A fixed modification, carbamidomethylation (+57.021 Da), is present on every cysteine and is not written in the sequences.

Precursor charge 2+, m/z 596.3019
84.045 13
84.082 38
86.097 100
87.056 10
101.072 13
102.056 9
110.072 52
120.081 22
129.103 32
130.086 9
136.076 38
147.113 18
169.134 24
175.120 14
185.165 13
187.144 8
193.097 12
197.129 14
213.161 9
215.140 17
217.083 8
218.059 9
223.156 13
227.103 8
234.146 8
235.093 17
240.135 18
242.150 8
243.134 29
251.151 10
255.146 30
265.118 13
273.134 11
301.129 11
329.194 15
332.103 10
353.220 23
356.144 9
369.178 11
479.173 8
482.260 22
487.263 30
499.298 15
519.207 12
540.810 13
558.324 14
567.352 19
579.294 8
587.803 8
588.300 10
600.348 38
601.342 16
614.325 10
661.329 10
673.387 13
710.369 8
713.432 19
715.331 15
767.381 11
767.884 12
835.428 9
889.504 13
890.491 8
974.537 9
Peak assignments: 175.12: y_1 | 329.19: y_3 | 487.26: y_5 | 600.35: y_6 | 713.43: y_7 | 974.54: y_9 | 218.06: b_2 | 332.10: b_3 | 479.17: b_4 | 86.10: immonium L/I | 87.06: immonium N | 120.08: immonium F
Top candidate: GCNFIIGTPGR (confidence 99%)
Formula: C51H82N16O15S
Precursor mass error: +2.2 ppm
Matched intensity: 27%
Bonds covered: 7 of 10
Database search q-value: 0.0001

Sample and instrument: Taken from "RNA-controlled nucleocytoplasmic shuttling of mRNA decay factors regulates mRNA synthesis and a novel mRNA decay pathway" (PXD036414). organism=Saccharomyces cerevisiae. Experimental condition: treatment: anti-FLAG pull-down (bait Xrn1-FLAG); extract: SDS-PAGE in-gel tryptic digest. Proteins were subjected to digestion with trypsin. MS2 spectra: HCD, acquired on Q Exactive.